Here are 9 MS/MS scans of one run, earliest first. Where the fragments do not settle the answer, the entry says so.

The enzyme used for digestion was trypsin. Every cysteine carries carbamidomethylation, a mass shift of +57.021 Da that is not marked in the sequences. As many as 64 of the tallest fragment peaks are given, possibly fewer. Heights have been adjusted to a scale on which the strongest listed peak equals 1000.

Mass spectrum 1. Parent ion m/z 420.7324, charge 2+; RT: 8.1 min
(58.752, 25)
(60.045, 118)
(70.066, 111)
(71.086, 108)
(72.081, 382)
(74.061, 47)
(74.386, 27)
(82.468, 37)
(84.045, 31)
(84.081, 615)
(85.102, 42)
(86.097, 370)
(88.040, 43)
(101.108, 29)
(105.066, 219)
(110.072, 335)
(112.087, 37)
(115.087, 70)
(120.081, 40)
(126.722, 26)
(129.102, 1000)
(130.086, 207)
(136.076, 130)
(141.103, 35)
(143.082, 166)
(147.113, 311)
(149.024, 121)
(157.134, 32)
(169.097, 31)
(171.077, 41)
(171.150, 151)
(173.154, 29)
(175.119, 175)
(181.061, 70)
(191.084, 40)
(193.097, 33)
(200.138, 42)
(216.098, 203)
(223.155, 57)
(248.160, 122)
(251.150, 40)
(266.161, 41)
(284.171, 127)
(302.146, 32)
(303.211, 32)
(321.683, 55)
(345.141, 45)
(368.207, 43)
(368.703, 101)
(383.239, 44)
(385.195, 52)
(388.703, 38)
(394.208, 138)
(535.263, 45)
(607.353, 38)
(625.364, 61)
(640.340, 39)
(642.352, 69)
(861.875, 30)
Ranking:
  SQEIVHK [fair, 65%]
Peaks accounted for: 60.045 is a1, 72.081 is V immonium, 84.045 is E-18 immonium, 84.081 is K-17 immonium, 86.097 is L/I immonium, 101.108 is K immonium, 110.072 is H immonium, 129.102 is y1-18, 130.086 is y1-17, 147.113 is y1, 216.098 is b2, 266.161 is y2-18, 284.171 is y2, 345.141 is b3, 368.207 is y6-18^2, 368.703 is y6-17^2, 383.239 is y3, 607.353 is y5-18, 625.364 is y5

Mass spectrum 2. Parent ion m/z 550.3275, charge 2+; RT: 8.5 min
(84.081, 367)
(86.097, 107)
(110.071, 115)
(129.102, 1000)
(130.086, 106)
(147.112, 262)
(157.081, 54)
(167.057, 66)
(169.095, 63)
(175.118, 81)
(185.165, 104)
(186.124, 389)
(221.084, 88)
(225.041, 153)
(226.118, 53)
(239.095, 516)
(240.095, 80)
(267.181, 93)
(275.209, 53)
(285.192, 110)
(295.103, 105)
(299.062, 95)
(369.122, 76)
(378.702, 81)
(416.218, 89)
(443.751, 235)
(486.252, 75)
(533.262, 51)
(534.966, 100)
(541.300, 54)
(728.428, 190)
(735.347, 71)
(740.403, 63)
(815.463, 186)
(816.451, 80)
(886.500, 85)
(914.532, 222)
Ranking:
  GKVSPELNKK [good, 90%]
Bond coverage: 5 of 9
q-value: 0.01
Order not fixed by the main ion series: G1-K2, P5-N8
Peaks accounted for: 84.081 is K-17 immonium, 86.097 is L/I immonium, 129.102 is y1-18, 130.086 is y1-17, 147.112 is y1, 169.095 is b2-17, 186.124 is b2, 267.181 is b3-18, 275.209 is y2, 285.192 is b3, 728.428 is y6, 815.463 is y7, 914.532 is y8

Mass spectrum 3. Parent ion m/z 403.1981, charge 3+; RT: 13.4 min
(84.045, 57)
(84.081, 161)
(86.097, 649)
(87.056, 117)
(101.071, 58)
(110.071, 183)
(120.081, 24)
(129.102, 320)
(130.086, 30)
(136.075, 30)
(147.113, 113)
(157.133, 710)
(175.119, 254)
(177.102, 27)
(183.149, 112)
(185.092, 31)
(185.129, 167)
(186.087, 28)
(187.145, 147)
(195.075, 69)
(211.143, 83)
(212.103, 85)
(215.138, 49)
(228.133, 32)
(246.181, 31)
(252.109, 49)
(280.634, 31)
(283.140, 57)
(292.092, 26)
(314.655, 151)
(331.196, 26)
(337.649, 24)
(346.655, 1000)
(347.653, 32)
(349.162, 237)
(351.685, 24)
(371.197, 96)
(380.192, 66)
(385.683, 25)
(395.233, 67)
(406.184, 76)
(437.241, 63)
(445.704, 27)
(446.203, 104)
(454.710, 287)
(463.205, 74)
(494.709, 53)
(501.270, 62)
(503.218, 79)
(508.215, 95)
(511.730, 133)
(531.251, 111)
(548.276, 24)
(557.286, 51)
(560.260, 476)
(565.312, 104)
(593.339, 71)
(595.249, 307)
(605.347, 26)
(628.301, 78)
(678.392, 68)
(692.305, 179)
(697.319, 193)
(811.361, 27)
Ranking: none found

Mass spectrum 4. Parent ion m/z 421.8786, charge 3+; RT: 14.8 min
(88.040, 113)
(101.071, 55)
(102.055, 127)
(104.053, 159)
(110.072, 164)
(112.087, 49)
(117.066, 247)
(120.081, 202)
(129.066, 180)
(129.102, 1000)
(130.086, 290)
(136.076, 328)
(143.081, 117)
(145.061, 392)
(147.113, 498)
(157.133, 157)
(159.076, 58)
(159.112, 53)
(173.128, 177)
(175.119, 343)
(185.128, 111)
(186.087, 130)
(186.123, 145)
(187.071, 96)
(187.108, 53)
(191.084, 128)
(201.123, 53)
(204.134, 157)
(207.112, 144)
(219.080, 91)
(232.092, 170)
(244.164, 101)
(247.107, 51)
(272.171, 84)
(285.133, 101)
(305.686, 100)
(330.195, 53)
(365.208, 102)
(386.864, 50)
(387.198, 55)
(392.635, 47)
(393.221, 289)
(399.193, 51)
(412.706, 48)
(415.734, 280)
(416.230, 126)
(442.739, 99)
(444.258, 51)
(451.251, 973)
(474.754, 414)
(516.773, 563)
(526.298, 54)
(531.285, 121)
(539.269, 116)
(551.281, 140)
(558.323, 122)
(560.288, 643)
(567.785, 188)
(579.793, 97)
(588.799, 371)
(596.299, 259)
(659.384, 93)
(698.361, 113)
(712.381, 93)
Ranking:
  SGSMATGNRLNR [firm, 98%]
Bond coverage: 7 of 11
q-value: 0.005
Order not fixed by the main ion series: G7-N11
Peaks accounted for: 104.053 is M immonium, 112.087 is R-17 immonium, 117.066 is a2, 145.061 is b2, 175.119 is y1, 232.092 is b3, 365.208 is y6^2, 415.734 is y7^2, 442.739 is y8-17^2, 451.251 is y8^2, 516.773 is y9^2, 551.281 is y10-18^2, 560.288 is y10^2, 579.793 is y11-18^2, 588.799 is y11^2, 712.381 is y6-17

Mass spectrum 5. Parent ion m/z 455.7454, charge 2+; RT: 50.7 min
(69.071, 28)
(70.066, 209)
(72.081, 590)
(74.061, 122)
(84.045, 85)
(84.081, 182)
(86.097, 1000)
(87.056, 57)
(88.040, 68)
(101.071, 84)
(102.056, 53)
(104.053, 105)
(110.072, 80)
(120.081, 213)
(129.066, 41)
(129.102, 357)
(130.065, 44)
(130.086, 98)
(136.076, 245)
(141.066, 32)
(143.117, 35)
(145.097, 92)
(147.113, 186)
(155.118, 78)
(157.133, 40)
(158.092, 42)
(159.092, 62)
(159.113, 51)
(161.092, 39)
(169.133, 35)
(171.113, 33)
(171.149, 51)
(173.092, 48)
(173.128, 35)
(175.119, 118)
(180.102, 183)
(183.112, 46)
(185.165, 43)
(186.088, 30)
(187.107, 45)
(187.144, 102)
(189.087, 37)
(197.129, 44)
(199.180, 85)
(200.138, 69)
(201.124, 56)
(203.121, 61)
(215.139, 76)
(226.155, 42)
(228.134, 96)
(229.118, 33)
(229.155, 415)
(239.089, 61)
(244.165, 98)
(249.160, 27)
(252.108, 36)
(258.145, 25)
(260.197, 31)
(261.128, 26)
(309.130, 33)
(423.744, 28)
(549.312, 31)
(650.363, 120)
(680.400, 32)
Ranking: unassigned

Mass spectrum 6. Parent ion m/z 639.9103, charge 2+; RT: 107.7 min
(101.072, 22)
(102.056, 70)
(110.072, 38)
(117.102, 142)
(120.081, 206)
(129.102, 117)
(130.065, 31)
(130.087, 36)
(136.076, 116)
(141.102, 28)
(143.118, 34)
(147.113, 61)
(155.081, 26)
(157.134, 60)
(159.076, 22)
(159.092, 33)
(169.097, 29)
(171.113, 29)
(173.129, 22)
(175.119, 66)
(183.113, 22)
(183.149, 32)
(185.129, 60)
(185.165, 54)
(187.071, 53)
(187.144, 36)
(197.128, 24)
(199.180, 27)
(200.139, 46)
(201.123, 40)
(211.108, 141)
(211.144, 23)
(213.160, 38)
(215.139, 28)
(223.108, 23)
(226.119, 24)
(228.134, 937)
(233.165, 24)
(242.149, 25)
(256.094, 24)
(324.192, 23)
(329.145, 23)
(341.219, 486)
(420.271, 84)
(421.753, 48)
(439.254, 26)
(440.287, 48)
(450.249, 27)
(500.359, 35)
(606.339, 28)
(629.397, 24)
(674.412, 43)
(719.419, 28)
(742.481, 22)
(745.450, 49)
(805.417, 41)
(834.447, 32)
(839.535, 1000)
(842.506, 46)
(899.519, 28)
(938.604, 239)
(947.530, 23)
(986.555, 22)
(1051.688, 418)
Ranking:
  VQIVPLEVIIR [firm, 98%]
Bond coverage: 7 of 10
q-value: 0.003
Order not fixed by the main ion series: V1-Q2, V8-I10
Peaks accounted for: 101.072 is Q immonium, 102.056 is E immonium, 175.119 is y1, 183.149 is PL-28 internal, 185.165 is IV-28 internal, 197.128 is VP internal, 200.139 is a2, 211.108 is b2-17, 211.144 is PL internal, 213.160 is IV internal, 228.134 is b2, 242.149 is QI internal, 324.192 is b3-17, 341.219 is b3, 420.271 is y7^2, 439.254 is VPLE internal, 440.287 is b4, 500.359 is y4, 629.397 is y5, 742.481 is y6, 839.535 is y7, 938.604 is y8, 1051.688 is y9
Likely interfering peptide: IAEYMNHLIDIGVAGFR [z=3] - 185.129 is b2, 450.249 is y4, 606.339 is y6, 719.419 is y7, 834.447 is y8, 947.530 is y9

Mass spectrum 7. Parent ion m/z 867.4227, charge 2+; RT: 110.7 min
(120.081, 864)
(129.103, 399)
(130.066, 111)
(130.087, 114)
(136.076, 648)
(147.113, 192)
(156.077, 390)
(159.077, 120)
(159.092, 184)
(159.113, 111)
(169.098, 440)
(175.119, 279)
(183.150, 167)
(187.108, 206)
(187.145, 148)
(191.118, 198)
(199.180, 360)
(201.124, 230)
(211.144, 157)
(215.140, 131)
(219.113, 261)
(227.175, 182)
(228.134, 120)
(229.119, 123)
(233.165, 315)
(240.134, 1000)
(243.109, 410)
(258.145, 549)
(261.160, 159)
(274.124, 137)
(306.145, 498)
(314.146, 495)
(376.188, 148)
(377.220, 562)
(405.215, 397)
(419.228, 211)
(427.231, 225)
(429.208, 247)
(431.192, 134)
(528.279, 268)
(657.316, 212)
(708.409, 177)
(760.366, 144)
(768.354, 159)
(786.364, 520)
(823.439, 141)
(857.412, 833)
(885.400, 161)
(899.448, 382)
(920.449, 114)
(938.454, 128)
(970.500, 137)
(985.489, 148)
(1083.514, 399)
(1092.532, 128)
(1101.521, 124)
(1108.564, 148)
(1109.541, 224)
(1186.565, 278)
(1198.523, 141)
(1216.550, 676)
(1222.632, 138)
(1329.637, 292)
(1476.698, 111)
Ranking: not identified

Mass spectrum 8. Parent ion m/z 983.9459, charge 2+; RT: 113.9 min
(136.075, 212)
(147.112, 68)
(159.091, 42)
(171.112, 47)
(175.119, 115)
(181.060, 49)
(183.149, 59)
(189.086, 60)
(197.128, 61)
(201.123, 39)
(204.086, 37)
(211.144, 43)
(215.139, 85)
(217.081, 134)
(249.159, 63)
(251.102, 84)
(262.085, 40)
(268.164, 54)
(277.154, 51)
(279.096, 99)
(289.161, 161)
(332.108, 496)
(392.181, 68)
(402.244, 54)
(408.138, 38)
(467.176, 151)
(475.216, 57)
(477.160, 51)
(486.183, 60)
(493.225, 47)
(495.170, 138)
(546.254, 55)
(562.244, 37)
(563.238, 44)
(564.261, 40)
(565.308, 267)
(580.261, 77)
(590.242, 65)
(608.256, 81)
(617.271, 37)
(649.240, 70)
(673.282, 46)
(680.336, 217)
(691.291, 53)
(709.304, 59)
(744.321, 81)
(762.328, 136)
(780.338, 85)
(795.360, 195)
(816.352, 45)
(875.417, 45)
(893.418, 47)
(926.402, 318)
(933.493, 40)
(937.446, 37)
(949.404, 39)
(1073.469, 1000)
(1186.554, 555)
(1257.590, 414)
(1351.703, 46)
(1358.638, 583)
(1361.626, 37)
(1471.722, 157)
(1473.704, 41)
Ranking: none found

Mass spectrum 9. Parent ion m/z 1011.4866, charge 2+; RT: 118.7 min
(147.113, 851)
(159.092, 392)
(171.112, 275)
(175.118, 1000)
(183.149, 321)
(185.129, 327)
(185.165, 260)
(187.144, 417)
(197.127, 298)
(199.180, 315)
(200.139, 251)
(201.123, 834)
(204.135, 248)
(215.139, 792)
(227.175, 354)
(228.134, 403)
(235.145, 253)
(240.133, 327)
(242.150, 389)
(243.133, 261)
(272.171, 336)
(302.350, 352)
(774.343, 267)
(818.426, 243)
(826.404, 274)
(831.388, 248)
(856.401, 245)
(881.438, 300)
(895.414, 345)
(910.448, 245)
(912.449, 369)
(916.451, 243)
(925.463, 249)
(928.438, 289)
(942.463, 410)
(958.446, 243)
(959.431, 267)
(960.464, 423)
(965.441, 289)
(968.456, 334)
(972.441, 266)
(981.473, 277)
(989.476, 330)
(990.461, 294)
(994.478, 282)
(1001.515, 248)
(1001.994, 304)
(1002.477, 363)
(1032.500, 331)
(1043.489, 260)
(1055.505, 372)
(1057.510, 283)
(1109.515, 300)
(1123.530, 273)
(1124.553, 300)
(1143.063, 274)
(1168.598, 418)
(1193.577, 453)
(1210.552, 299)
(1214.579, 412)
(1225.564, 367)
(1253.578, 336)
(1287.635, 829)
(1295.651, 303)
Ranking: no peptide assigned